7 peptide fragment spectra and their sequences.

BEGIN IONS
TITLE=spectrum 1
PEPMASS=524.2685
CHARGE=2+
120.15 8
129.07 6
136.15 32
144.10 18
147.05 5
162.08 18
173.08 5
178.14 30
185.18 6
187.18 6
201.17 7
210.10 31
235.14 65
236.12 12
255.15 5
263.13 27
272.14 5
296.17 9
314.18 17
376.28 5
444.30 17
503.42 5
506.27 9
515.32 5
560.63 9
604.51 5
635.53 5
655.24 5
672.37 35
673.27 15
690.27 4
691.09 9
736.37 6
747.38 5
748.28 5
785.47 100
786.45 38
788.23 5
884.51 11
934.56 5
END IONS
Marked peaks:
* 272.14 = y2 +PR
* 444.30 = y4 +TA
* 672.37 = y5 +C[+125.0477]
* 785.47 = y6 +L
* 884.51 = y7 +V
* 263.13 = b2 +YV
* 376.28 = b3 +L
* 604.51 = b4 +C[+125.0477]
* 255.15 = y2-NH3
* 655.24 = y5-NH3
* 235.14 = a2
* 515.32 = p-H2O++
* 673.27 = y5 isotope
* 786.45 = y6 isotope
Interpretation: YVLC[+125.0477]TAPR
Certainty: 90%

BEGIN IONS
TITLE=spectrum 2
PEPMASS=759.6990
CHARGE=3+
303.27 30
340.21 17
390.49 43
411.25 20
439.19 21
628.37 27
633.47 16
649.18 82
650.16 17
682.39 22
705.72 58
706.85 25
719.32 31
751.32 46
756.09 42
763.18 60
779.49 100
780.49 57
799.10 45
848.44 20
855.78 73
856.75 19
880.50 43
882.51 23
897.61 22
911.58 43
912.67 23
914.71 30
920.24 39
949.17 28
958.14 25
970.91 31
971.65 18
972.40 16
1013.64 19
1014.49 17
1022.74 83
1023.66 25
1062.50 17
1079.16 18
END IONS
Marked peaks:
* 303.27 = y2 +QR
* 628.37 = y5 +PID
* 1013.64 = y8 +EKK
* 649.18 = y11++ +PEG
* 705.72 = y12++ +L
* 763.18 = y13++ +D
* 855.78 = y15++ +NA
* 920.24 = y16++ +E
* 340.21 = b2 +[-17.0265]-QC[+125.0477]
* 439.19 = b3 +V
* 682.39 = b5 +EN
* 411.25 = a3
Interpretation: [-17.0265]-QC[+125.0477]VENADLPEGEKKPIDQR
Certainty: 90%

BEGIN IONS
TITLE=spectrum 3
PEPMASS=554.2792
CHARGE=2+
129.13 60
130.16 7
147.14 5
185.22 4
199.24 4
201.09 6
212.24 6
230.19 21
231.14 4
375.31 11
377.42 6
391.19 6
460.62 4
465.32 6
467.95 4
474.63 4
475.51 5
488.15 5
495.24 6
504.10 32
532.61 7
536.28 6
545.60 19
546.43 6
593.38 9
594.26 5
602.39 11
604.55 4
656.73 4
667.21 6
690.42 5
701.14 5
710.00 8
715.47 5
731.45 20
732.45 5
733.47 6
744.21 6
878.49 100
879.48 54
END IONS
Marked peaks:
* 147.14 = y1 +K
* 375.31 = y2 +C[+125.0477]
* 602.39 = y4 +NL
* 731.45 = y5 +E
* 878.49 = y6 +F
* 504.10 = y7++ +K
* 230.19 = b2 +TK
* 377.42 = b3 +F
* 733.47 = b6 +ENL
* 129.13 = y1-H2O
* 212.24 = b2-H2O
* 715.47 = b6-H2O
* 545.60 = p-H2O++
* 732.45 = y5 isotope
* 879.48 = y6 isotope
Interpretation: TKFENLC[+125.0477]K
Certainty: 90%

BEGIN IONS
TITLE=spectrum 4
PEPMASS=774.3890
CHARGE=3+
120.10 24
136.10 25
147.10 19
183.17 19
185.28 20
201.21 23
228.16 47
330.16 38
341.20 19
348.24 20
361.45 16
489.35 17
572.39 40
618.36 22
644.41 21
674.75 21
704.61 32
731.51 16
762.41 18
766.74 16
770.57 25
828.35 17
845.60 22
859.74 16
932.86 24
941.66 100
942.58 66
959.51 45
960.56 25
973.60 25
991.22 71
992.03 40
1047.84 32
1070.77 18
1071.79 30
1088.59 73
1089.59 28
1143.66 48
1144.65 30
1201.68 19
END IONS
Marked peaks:
* 147.10 = y1 +K
* 644.41 = y6
* 859.74 = y8 +SK
* 704.61 = y13++
* 941.66 = y16++ +C[+125.0477]DM
* 991.22 = y17++ +V
* 1047.84 = y18++ +L
* 228.16 = b3 +GAV
* 341.20 = b4 +L
* 120.10 = immonium F
Interpretation: GAVLVC[+125.0477]DMSSNFLSKPVDVSK
Certainty: 90%

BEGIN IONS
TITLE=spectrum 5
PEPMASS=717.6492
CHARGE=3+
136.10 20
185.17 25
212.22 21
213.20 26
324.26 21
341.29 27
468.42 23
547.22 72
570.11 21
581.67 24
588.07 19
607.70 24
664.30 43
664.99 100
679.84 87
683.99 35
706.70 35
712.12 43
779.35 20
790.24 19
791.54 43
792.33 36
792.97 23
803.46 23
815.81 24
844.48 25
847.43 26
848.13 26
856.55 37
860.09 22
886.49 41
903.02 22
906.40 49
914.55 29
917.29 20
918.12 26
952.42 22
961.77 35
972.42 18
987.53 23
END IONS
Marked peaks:
* 547.22 = y5
* 886.49 = y8 +TTH
* 987.53 = y9 +T
* 856.55 = y14++
* 906.40 = y15++ +V
* 679.84 = y17+++ +PE
* 212.22 = b2 +NP
* 341.29 = b3 +E
* 683.99 = b11++
* 847.43 = y14-H2O++
* 136.10 = immonium Y
Interpretation: NPEVEFC[+125.0477]GYTTTHPSESK
Certainty: 90%

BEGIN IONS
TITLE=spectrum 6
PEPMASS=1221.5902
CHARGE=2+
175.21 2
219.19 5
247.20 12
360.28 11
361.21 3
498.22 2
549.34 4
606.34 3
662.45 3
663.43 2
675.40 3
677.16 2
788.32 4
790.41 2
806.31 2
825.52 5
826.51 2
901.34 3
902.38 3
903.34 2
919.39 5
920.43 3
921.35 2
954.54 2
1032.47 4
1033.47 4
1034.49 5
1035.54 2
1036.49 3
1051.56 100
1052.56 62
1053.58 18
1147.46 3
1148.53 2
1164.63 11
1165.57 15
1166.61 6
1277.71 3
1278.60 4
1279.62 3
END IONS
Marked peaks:
* 175.21 = y1 +R
* 549.34 = y4 +NFI
* 662.45 = y5 +L
* 825.52 = y6 +Y
* 954.54 = y7 +E
* 1051.56 = y8 +P
* 1164.63 = y9 +I
* 1277.71 = y10 +L
* 247.20 = b2 +VF
* 360.28 = b3 +I
* 606.34 = b5 +MD
* 1036.49 = b8 +SC[+125.0477]D
* 1165.57 = b9 +E
* 1278.60 = b10 +L
* 1034.49 = y8-NH3
* 675.40 = b6-H2O
* 1147.46 = b9-H2O
* 219.19 = a2
* 361.21 = b3 isotope
* 663.43 = y5 isotope
* 826.51 = y6 isotope
* 1035.54 = y8-NH3 isotope
* 1052.56 = y8 isotope
* 1166.61 = b9 isotope
* 1279.62 = b10 isotope
Interpretation: VFIMDSC[+125.0477]DELIPEYLNFIR
Certainty: 90%

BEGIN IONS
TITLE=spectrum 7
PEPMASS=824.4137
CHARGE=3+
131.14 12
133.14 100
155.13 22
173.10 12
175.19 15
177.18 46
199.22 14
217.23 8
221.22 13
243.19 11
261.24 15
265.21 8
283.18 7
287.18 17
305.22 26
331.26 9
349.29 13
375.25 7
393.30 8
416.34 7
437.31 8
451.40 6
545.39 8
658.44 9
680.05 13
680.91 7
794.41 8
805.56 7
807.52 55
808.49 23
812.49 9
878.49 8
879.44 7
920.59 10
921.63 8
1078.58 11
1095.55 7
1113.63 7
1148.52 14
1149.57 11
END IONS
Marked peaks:
* 175.19 = y1 +R
* 416.34 = y3 +LQ
* 545.39 = y4 +E
* 658.44 = y5 +L
* 805.56 = y6 +F
* 920.59 = y7 +D
* 1148.52 = y8 +C[+125.0477]
* 680.05 = y10++ +PI
* 451.40 = b4
* 812.49 = b7 +PYT
* 1113.63 = b10 +VDS
* 794.41 = b7-H2O
* 1095.55 = b10-H2O
* 1149.57 = y8 isotope
Interpretation: VHLTPYTVDSPIC[+125.0477]DFLELQR
Certainty: 90%

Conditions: The origin of the sample is Homo sapiens. Digestion was done with trypsin. MS2 resolution: low (0.5 m/z tolerance).